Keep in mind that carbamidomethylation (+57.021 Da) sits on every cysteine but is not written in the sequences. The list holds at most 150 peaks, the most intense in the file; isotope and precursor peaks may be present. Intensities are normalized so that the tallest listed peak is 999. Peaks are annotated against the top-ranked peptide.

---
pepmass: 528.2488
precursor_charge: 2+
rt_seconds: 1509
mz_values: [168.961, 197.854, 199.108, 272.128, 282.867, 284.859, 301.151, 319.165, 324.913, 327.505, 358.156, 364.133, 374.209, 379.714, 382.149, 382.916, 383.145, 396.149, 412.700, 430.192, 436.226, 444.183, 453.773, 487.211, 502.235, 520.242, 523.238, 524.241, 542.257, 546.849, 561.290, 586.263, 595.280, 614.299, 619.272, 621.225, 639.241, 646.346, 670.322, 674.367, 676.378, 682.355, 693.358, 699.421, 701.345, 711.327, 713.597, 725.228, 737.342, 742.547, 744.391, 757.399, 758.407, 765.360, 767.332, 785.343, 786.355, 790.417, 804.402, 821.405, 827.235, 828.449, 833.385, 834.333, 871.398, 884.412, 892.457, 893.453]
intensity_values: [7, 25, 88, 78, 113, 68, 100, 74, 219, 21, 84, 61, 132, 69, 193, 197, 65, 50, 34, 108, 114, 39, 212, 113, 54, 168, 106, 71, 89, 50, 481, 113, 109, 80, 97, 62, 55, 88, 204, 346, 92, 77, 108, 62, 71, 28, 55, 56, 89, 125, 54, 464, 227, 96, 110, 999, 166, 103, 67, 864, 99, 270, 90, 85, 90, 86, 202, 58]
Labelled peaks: 319.165 (y3) | 561.290 (y5) | 674.367 (y6) | 821.405 (y7) | 892.457 (y8) | 382.149 (b3) | 737.342 (b6) | 301.151 (y3-H2O) | 430.192 (y4-H2O) | 828.449 (y8-CH4SO) | 364.133 (b3-H2O) | 374.209 (internal M[Oxidation]II) | 893.453 (y8 iso1)
ID: YAM[Oxidation]IIEDGK (very likely, 90%)
Calculated mass: 1054.5005 Da | Precursor error: -16.5 ppm | Share of listed intensity explained: 32% | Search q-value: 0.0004 | Measured neutral mass: 1054.483 Da

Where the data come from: Enzyme: trypsin. Note that the instrument was timsTOF Pro.